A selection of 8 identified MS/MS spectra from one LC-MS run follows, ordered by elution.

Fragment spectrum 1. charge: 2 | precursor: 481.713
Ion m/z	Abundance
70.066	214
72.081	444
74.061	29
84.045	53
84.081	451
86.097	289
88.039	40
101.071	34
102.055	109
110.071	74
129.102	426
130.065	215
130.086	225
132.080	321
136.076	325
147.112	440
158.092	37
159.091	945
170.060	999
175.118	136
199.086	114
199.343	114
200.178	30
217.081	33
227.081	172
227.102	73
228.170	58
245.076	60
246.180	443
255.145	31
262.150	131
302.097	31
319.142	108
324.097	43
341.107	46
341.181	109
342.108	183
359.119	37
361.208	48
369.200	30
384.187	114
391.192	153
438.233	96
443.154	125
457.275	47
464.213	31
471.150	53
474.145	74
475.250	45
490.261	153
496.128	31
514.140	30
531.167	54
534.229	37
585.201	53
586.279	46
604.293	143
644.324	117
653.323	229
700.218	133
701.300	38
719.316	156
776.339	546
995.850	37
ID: WGDENDVK
Estimated confidence: 0.99
Other possibilities: n/a
Labelled peaks:
immonium V 72.081
immonium E-H2O 84.045
immonium K-NH3 84.081
immonium D 88.039
immonium E 102.055
y(1)-H2O 129.102
y(1)-NH3 130.086
y(1) 147.112
immonium W 159.091
y(2)-H2O 228.170
y(2) 246.180
int(GDE) 302.097
int(DEN-H2O) 341.107
int(DEN) 359.119
y(3) 361.208
int(DEND) 474.145
y(4) 475.250
y(5)-H2O 586.279
y(5) 604.293
b(6)-NH3 700.218
y(6) 719.316
y(7) 776.339
Another precursor seems to contribute: KEEVSAM(ox)YVESR, 3+, precursor 481.90. Ions: y(1) 175.118, y(2) 262.150, y(3) 391.192, y(4) 490.261, b(6) 644.324, y(5) 653.323

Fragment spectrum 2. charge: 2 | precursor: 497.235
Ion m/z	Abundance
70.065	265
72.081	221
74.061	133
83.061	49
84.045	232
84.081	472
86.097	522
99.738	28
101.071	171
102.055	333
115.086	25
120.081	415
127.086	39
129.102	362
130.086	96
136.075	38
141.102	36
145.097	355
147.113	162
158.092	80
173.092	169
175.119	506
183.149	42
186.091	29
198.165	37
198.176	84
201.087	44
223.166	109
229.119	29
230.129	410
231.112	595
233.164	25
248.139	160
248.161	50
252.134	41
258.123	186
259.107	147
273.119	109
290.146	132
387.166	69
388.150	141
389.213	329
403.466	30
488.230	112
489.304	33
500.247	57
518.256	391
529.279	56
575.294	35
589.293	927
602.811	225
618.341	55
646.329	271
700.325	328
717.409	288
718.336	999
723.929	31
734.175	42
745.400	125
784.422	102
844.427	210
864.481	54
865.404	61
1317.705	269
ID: QFEAEVDR
Estimated confidence: 0.99
Other possibilities: n/a
Labelled peaks:
immonium V 72.081
immonium E-H2O 84.045
a(1) 101.071
immonium E 102.055
immonium F 120.081
y(1)-NH3 158.092
int(EA-CO) 173.092
y(1) 175.119
int(EA) 201.087
int(EV) 229.119
a(2) 248.139
b(2)-H2O 258.123
b(2)-NH3 259.107
y(2)-NH3 273.119
y(2) 290.146
b(3)-H2O 387.166
b(3)-NH3 388.150
y(3) 389.213
parent-H2O^2 488.230
y(4)-H2O 500.247
y(4) 518.256
y(5) 589.293
y(6)-H2O 700.325
y(6) 718.336
y(7) 865.404

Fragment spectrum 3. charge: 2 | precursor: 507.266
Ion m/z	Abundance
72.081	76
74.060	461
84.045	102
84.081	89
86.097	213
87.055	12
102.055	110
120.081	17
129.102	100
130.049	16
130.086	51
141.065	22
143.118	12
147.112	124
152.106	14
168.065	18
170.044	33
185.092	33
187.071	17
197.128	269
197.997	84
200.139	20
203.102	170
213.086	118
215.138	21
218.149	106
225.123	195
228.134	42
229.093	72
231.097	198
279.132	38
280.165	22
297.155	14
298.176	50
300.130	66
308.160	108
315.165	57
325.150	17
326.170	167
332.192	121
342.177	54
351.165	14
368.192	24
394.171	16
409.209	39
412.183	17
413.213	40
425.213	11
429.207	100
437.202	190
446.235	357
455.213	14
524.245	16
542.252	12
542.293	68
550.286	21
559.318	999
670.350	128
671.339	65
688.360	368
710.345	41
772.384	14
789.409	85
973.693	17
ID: (pyro)-QLTELNNAK
Estimated confidence: 0.99
Other possibilities: n/a
Labelled peaks:
immonium T 74.060
a(1) 84.045
immonium K-NH3 84.081
immonium L/I 86.097
immonium N 87.055
immonium E 102.055
y(1)-H2O 129.102
y(1)-NH3 130.086
y(1) 147.112
a(2) 197.128
y(2)-H2O 200.139
int(TE-CO) 203.102
int(TE-H2O) 213.086
int(LT) 215.138
y(2) 218.149
b(2) 225.123
int(LN) 228.134
int(NN) 229.093
int(TE) 231.097
y(5)^2 280.165
a(3) 298.176
int(NNA) 300.130
b(3)-H2O 308.160
y(3)-NH3 315.165
b(3) 326.170
y(3) 332.192
int(LNN) 342.177
int(LNNA) 413.213
y(4)-NH3 429.207
b(4)-H2O 437.202
y(4) 446.235
b(4) 455.213
y(5)-NH3 542.293
b(5)-H2O 550.286
y(5) 559.318
y(6)-H2O 670.350
y(6)-NH3 671.339
y(6) 688.360
y(7)-NH3 772.384
y(7) 789.409

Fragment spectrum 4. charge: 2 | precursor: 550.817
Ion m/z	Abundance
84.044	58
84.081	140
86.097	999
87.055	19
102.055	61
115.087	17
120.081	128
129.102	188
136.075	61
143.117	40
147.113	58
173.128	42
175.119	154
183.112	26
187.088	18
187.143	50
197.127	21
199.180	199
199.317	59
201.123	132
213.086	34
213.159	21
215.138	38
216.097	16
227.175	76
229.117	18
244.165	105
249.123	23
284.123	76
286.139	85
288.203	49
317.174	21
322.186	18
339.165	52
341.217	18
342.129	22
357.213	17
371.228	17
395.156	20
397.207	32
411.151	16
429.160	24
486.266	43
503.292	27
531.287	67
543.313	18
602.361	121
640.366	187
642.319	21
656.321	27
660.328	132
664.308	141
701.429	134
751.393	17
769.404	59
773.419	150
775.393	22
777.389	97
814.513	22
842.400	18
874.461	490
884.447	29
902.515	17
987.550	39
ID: ILTLENEIR
Estimated confidence: 0.99
Other possibilities: n/a
Labelled peaks:
immonium E-H2O 84.044
immonium L/I 86.097
immonium N 87.055
immonium E 102.055
y(1) 175.119
int(LT-CO) 187.143
int(LT-H2O) 197.127
a(2) 199.180
int(LT) 215.138
b(2) 227.175
y(2) 288.203
y(4) 531.287
y(5)-H2O 642.319
y(5) 660.328
y(6) 773.419
y(7) 874.461
y(8) 987.550
Another precursor seems to contribute: VKPDESILEPADLPK, 3+, precursor 550.97. Ions: y(1) 147.113, y(2) 244.165, y(5) 543.313, y(6) 640.366, b(6) 656.321, b(7) 769.404

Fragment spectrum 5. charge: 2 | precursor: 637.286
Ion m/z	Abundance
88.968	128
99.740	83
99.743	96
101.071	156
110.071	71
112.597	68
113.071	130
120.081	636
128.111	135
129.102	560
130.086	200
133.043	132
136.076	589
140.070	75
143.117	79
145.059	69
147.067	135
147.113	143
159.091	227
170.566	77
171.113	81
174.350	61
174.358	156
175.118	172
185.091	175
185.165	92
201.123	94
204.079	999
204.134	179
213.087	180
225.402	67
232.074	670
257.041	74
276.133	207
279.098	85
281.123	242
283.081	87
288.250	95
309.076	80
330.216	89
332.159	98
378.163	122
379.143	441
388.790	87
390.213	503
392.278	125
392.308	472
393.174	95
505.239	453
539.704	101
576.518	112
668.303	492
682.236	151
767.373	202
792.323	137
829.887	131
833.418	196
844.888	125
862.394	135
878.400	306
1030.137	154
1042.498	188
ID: C(cam)AFQVYDWGK
Estimated confidence: 0.99
Other possibilities: n/a
Labelled peaks:
immonium Q 101.071
immonium F 120.081
y(1)-H2O 129.102
y(1)-NH3 130.086
a(1) 133.043
immonium Y 136.076
y(1) 147.113
immonium W 159.091
a(2) 204.079
y(2) 204.134
b(2) 232.074
int(FQ) 276.133
int(YD) 279.098
int(VYD) 378.163
b(3) 379.143
y(3) 390.213
y(4) 505.239
y(5) 668.303
y(6) 767.373
y(7)-NH3 878.400
y(8) 1042.498

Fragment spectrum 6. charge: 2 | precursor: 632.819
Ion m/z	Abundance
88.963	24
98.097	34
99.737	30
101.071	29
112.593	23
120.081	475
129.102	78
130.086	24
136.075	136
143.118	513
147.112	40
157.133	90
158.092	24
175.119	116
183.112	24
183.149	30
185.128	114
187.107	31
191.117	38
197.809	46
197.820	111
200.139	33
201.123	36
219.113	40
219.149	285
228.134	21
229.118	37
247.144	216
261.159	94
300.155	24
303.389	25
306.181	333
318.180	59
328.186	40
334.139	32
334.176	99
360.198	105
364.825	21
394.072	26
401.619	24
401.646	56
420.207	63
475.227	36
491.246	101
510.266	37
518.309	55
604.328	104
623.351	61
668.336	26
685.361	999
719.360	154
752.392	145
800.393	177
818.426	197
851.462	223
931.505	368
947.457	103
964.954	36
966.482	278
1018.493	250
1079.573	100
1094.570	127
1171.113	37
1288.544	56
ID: VFAFDPIDNAR
Estimated confidence: 0.99
Other possibilities: n/a
Labelled peaks:
immonium F 120.081
y(1)-NH3 158.092
y(1) 175.119
int(FA-CO) 191.117
int(ID-CO) 201.123
int(FA) 219.113
a(2) 219.149
int(ID) 229.118
b(2) 247.144
b(3) 318.180
int(AFD) 334.139
y(6)-H2O^2 334.176
y(3) 360.198
y(4) 475.227
y(6)-NH3 668.336
y(6) 685.361
y(7) 800.393
y(8) 947.457
y(9) 1018.493

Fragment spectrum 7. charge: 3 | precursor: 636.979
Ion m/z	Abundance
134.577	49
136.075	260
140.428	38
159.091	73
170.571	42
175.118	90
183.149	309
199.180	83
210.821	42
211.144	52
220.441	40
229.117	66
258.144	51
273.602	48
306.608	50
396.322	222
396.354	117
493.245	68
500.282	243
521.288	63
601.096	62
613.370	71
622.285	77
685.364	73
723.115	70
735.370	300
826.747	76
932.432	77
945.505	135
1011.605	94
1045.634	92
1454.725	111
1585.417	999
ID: LDITNEYDPLIESMQK
Estimated confidence: 0.90
Other possibilities: n/a
Labelled peaks:
immonium Y 136.075
b(2) 229.117
y(2)-NH3 258.144
y(4) 493.245
y(5) 622.285
y(6) 735.370
y(8) 945.505

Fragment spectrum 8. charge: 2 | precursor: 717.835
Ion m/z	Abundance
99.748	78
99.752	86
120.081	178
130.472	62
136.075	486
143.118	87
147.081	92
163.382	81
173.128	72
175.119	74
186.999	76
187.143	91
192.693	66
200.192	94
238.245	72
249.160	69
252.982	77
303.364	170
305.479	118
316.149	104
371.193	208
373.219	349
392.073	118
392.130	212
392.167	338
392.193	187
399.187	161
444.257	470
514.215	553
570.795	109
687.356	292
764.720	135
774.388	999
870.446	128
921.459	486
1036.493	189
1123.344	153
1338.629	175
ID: (pyro)-QSSLDFSGWAPTR
Estimated confidence: 0.99
Other possibilities: n/a
Labelled peaks:
immonium F 120.081
y(1) 175.119
int(SLD) 316.149
a(4) 371.193
y(3) 373.219
b(4) 399.187
y(4) 444.257
b(5) 514.215
y(6) 687.356
y(7) 774.388
y(8) 921.459
y(9) 1036.493

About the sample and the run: The sample comes from Schistosoma mansoni. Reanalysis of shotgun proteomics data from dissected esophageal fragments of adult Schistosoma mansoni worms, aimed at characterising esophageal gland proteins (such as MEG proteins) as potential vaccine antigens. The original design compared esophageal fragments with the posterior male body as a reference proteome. Sample details: material: esophageal fragment of adult worm; time: adult, 45 days after mouse infection. Digestion was done with trypsin. Measurements were performed with Q Exactive HF as the instrument.